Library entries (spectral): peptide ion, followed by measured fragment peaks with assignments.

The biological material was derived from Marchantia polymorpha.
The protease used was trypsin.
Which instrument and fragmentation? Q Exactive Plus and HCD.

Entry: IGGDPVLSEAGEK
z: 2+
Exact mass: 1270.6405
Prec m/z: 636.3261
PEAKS
101.071 [22] [internal-AG-CO]
102.055 [18] [immonium E]
103.278 [52]
104.053 [27]
115.950 [32]
116.071 [24]
120.081 [112]
128.730 [23]
129.066 [19] [internal-AG]
129.102 [92] [y1-H2O]
130.086 [33] [y1-NH3]
131.081 [20]
136.075 [19]
143.118 [76] [a2]
147.113 [81] [y1]
153.102 [260] [b2-H2O]
155.081 [22]
159.076 [24]
169.133 [336] [internal-PV-CO]
171.076 [16]
171.112 [349] [b2]
171.127 [16]
173.092 [17]
175.119 [47]
183.113 [31] [internal-LS-H2O]
185.092 [19]
189.086 [17] [internal-SE-CO]
197.128 [280] [internal-PV]
201.105 [366]
201.123 [37] [internal-LS]
212.103 [23]
217.080 [18] [internal-SE]
223.143 [17]
228.134 [132] [b3]
229.100 [172]
229.119 [16]
230.077 [68] [internal-GGD]
242.148 [16]
244.129 [16]
258.143 [21] [y2-H2O]
261.155 [26]
262.150 [21]
270.108 [18] [internal-GDP]
271.175 [24]
294.148 [22]
297.154 [19]
310.212 [87] [internal-PVL]
312.156 [22] [internal-DPV]
315.166 [38] [y3-H2O]
327.128 [26] [internal-GGDP]
333.176 [50] [y3]
343.160 [444] [b4]
363.195 [22]
382.208 [16]
404.213 [117] [y4]
425.237 [43] [internal-DPVL]
426.198 [32]
440.214 [36] [b5]
442.772 [19]
456.242 [16] [y9-H2O++]
465.250 [395] [y9++]
491.254 [19]
513.763 [25]
522.277 [492]
526.287 [17] [internal-PVLSE]
533.256 [62] [y5]
539.283 [89] [b6]
556.821 [25]
587.796 [60]
594.226 [20]
597.322 [23] [internal-PVLSEA]
602.283 [17] [y6-H2O]
614.342 [19]
615.309 [31]
619.314 [134]
620.287 [317] [y6]
627.332 [44]
652.366 [21] [b7]
665.266 [17]
668.312 [16]
733.371 [415] [y7]
734.346 [186]
735.337 [33]
755.360 [17]
783.388 [48]
794.304 [17]
801.389 [25]
826.404 [17]
832.441 [128] [y8]
847.425 [321]
872.422 [33]
911.476 [37] [y9-H2O]
928.407 [18]
929.491 [1000] [y9]
946.492 [95]
1043.547 [621]
1101.544 [157] [y11]
1158.297 [18]
1158.562 [474] [y12]
1174.585 [24]
Estimated probability: 99%

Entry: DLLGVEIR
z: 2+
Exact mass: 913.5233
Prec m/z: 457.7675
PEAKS
102.055 [15] [immonium E]
115.087 [13]
120.081 [20]
129.065 [11]
129.102 [42] [internal-GV-CO]
130.086 [15]
136.075 [35]
138.091 [12]
141.066 [12]
141.102 [27]
143.117 [15] [internal-LG-CO]
147.112 [40]
155.117 [22]
156.102 [16]
157.097 [14] [internal-GV]
158.092 [23] [y1-NH3]
159.091 [79]
169.097 [40]
170.665 [12]
171.113 [27] [internal-LG]
173.128 [95]
175.119 [109] [y1]
183.112 [56]
184.096 [17]
197.128 [17]
199.180 [23]
200.139 [44]
201.123 [1000] [a2]
215.139 [15]
228.134 [15]
229.094 [12]
229.118 [425] [b2]
246.123 [19]
258.158 [25]
260.196 [51]
270.181 [14] [internal-LGV]
271.175 [28] [y2-NH3]
274.117 [24]
282.181 [33]
286.140 [24] [internal-GVE]
288.202 [201] [y2]
296.197 [17]
312.190 [12]
331.234 [16]
342.203 [34] [b3]
343.712 [31] [y6++]
348.706 [22]
369.191 [16]
371.230 [13] [a4]
373.186 [11]
382.207 [11]
399.224 [45] [b4]
417.244 [89] [y3]
428.286 [296]
499.297 [19]
516.312 [108] [y4]
527.356 [51]
556.311 [14] [y5-NH3]
573.334 [897] [y5]
575.334 [19]
595.388 [15]
669.388 [14] [y6-NH3]
686.417 [567] [y6]
713.431 [52]
800.466 [71]
809.482 [17]
Estimated probability: 99%

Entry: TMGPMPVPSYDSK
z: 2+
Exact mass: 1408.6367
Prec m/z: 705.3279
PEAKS
100.955 [43]
101.071 [141]
102.055 [86]
104.053 [175] [immonium M]
104.129 [57]
115.087 [60]
118.719 [51]
120.081 [198]
125.375 [46]
127.087 [134]
129.066 [114]
129.102 [249] [y1-H2O]
130.086 [118] [y1-NH3]
136.076 [391] [immonium Y]
140.944 [57]
143.118 [100]
147.112 [230] [y1]
155.081 [289]
157.097 [381]
157.133 [60]
158.092 [47]
161.365 [48]
169.097 [80]
169.133 [128]
171.113 [90]
173.128 [102]
175.119 [153]
183.112 [147]
183.149 [66]
185.165 [207]
187.144 [69]
196.145 [107]
197.129 [240]
199.180 [125]
200.139 [70]
201.087 [77]
201.105 [127]
201.123 [165]
205.100 [357] [a2]
211.106 [67]
213.158 [110]
214.154 [461]
215.138 [52]
224.139 [106]
226.118 [230]
228.134 [404]
229.099 [84]
233.094 [110] [b2]
234.144 [98] [y2]
235.109 [71]
242.150 [91]
248.160 [68]
270.181 [77]
286.121 [135] [internal-MGP]
290.114 [71] [b3]
299.137 [56]
310.174 [178]
348.802 [54]
389.127 [64]
442.214 [86]
445.171 [54]
446.721 [84] [y8++]
463.182 [76] [internal-PSYD]
465.178 [51]
512.241 [66]
551.247 [65]
575.270 [51]
575.770 [74]
583.774 [80]
584.281 [289]
648.298 [143]
659.298 [64] [internal-PVPSYD]
660.310 [56]
678.336 [73]
695.841 [54]
696.317 [859] [y6]
752.337 [95]
753.342 [169]
773.386 [71]
786.987 [55]
794.447 [197]
795.464 [75]
808.374 [58]
854.384 [111]
855.368 [78]
892.438 [1000] [y8]
937.411 [67]
940.503 [87]
942.433 [191]
951.447 [89]
1017.461 [81]
1023.476 [82] [y9]
1027.548 [118]
1120.532 [80] [y10]
1166.544 [103]
1167.544 [444]
1177.546 [231] [y11]
1182.554 [124]
1196.520 [63]
1389.092 [77]
Estimated probability: 99%

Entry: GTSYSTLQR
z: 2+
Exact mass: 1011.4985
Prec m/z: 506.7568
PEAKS
101.029 [11]
101.071 [17] [immonium Q]
113.071 [128]
116.071 [12]
131.081 [267] [a2]
136.075 [326] [immonium Y]
141.065 [109] [b2-H2O]
144.166 [12]
147.444 [11]
157.133 [148]
159.076 [180] [b2]
161.092 [19] [internal-TS-CO]
175.118 [130] [y1]
176.070 [15]
182.092 [26]
183.076 [49]
185.128 [43]
189.086 [23] [internal-TS]
197.128 [16] [internal-TL-H2O]
200.102 [35]
205.097 [37]
210.087 [93]
210.984 [14]
215.139 [18] [internal-TL]
223.107 [373] [internal-SY-CO]
228.098 [278] [b3-H2O]
242.148 [18] [internal-LQ]
246.108 [25] [b3]
251.103 [121] [internal-SY]
262.115 [12]
284.661 [22]
286.150 [43] [y2-NH3]
293.668 [23] [y5-H2O++]
302.113 [85]
303.176 [123] [y2]
319.140 [15]
320.124 [17] [internal-SYS-H2O]
323.410 [11]
330.107 [32]
334.139 [14]
338.134 [14] [internal-SYS]
345.155 [47]
346.138 [22]
363.165 [48]
373.150 [16]
375.201 [22] [y6-H2O++]
381.178 [18]
386.607 [12]
393.182 [13]
400.705 [14]
403.160 [13]
409.710 [36]
410.205 [21]
416.260 [129] [y3]
418.716 [223] [y7-H2O++]
449.214 [24]
450.210 [17]
458.220 [25]
460.234 [30]
461.229 [14]
480.235 [15]
488.741 [20]
497.750 [43] [precursor-H2O++]
500.173 [14]
515.258 [17]
517.309 [284] [y4]
534.221 [14]
568.321 [73]
579.251 [40]
586.327 [48] [y5-H2O]
587.319 [33] [y5-NH3]
604.340 [1000] [y5]
614.329 [19]
671.058 [13]
678.320 [13]
742.316 [31]
749.385 [21] [y6-H2O]
750.377 [17] [y6-NH3]
765.354 [85]
767.402 [369] [y6]
829.349 [86]
836.421 [46] [y7-H2O]
837.409 [27] [y7-NH3]
854.435 [498] [y7]
Estimated probability: 99%

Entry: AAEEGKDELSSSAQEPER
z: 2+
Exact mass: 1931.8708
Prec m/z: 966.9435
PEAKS
107.439 [454]
107.487 [108]
107.494 [206]
118.548 [108]
129.102 [221]
143.081 [281] [b2]
159.475 [85]
164.172 [94]
170.544 [109]
175.119 [396] [y1]
186.124 [214] [internal-GK]
210.537 [109]
210.968 [100]
244.128 [119] [a3]
259.092 [143] [internal-EE]
272.123 [169] [b3]
300.062 [91]
315.167 [128] [internal-EGK]
325.571 [106]
342.270 [98]
348.208 [100]
348.854 [145]
349.163 [108]
401.166 [154] [b4]
401.211 [736] [y3]
430.195 [99] [a5]
458.189 [120] [b5]
474.689 [106]
530.256 [209] [y4]
586.286 [104] [b6]
658.314 [183] [y5]
683.298 [265] [b7-H2O]
701.314 [305] [b7]
729.352 [199] [y6]
730.319 [102]
738.352 [266] [y13++]
766.864 [479] [y14++]
787.429 [168]
816.386 [329] [y7]
822.372 [115] [y15-H2O++]
830.358 [286] [b8]
831.881 [159]
886.895 [220] [y16-H2O++]
895.902 [270] [y16++]
903.422 [348] [y8]
904.395 [119]
943.436 [301] [b9]
957.937 [725] [precursor-H2O++]
990.444 [1000] [y9]
991.462 [141]
1065.335 [128]
1103.521 [505] [y10]
1232.571 [384] [y11]
1347.593 [904] [y12]
1532.691 [358] [b15]
1896.745 [138]
Estimated probability: 99%

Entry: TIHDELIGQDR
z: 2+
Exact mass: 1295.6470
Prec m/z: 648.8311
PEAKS
100.900 [26]
102.055 [32] [immonium E]
110.071 [291] [immonium H]
112.087 [28] [immonium R-NH3]
118.471 [31]
120.081 [82]
129.102 [141]
130.086 [48]
136.075 [66]
140.071 [24]
143.173 [29]
147.112 [57]
158.091 [32] [y1-NH3]
171.113 [31] [internal-IG]
175.119 [247] [y1]
187.143 [236] [a2]
201.283 [28]
207.113 [78]
210.998 [30]
215.139 [61] [b2]
223.107 [42]
232.139 [44]
235.040 [30]
246.155 [34]
251.143 [27]
253.092 [156] [internal-HD]
267.089 [29]
327.203 [35]
348.930 [27]
352.197 [128] [b3]
369.849 [36]
463.050 [30]
467.227 [37] [b4]
475.223 [112] [y4]
532.755 [58] [y9-H2O++]
541.763 [1000] [y9++]
588.305 [128] [y5]
596.265 [53] [b5]
608.303 [37]
615.277 [33]
639.820 [40] [precursor-H2O++]
701.390 [87] [y6]
709.345 [44] [b6]
830.432 [172] [y7]
940.428 [33]
945.460 [328] [y8]
993.408 [35]
1067.135 [46]
1082.508 [171] [y9]
Estimated probability: 99%